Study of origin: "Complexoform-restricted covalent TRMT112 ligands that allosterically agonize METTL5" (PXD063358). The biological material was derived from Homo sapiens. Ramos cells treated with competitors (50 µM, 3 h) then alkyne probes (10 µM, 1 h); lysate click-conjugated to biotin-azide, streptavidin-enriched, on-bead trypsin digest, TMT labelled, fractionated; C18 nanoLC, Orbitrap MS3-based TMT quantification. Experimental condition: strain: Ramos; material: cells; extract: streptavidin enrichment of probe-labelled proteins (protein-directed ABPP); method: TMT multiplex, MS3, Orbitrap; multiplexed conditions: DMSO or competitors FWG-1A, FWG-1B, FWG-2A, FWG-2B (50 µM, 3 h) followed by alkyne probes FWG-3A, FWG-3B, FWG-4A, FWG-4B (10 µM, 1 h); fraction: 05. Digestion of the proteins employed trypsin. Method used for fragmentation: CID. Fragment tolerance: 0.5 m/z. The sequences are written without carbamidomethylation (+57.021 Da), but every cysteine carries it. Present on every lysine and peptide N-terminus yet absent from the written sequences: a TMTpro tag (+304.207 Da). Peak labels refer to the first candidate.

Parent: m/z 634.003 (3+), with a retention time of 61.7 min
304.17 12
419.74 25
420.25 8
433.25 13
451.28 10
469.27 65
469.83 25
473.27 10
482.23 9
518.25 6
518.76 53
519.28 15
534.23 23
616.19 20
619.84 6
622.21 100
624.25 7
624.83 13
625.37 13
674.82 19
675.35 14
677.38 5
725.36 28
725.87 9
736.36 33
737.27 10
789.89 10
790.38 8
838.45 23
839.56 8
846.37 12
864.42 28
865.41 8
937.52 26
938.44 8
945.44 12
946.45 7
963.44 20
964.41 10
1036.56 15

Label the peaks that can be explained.
- b5^2, 469.27
- b6^2, 518.76
- y6, 736.36
- b3, 725.36
- y7, 864.42
- b5, 937.52
- b4, 838.45
- y4, 534.23
- y8, 963.44
- b9-H2O^2, 674.82
- b6, 1036.56
- y3, 433.25
- y2, 304.17
- y8-H2O, 945.44
- y7-H2O, 846.37
- y8-H2O^2, 473.27
- b11-H2O^2, 789.89
- y8 isotope, 964.41
- y6 isotope, 737.27
- y8^2, 482.23
- b5 isotope, 938.44
- y7 isotope, 865.41
- b4 isotope, 839.56
- b8-H2O^2, 624.25

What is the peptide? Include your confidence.
1. EYQLVVQTTTEER: 99%